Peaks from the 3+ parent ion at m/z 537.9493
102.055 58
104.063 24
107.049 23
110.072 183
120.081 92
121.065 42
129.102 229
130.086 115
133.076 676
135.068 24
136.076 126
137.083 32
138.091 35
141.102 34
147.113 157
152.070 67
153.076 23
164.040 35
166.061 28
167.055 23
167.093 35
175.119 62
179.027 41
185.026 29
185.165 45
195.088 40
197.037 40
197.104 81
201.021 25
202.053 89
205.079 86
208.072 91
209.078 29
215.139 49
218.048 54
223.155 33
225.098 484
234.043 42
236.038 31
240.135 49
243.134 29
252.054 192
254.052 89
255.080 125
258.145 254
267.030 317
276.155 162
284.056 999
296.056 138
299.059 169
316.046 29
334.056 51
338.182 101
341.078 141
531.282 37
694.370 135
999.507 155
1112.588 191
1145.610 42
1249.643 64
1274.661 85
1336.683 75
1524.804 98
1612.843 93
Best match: SHIEETLRLAADEK
P(correct): 0.90
Monoisotopic mass: 1610.8264 Da; Mass error: -0.2 ppm; Cleavages seen: 6 of 13; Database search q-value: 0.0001; Organism: Danio rerio; Observed mass: 1610.826 Da; Order not fixed by the main ion series: E5-D12
Peak labels: y1 at 147.113; y2 at 276.155; y10 at 1145.610; y11 at 1274.661; y12++ at 694.370; y13 at 1524.804; b2 at 225.098; b3 at 338.182; b12 at 1336.683; y1-H2O at 129.102; y1-NH3 at 130.086; y2-H2O at 258.145; a2 at 197.104; E immonium at 102.055; H immonium at 110.072

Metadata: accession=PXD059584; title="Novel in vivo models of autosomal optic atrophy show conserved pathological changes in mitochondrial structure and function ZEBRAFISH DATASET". This one is from Danio rerio. Sample details: material: larval heads. Digestion protease: trypsin. Spectra from Q Exactive. Where isotope peaks gave a fragment's charge, it was converted to its singly charged m/z.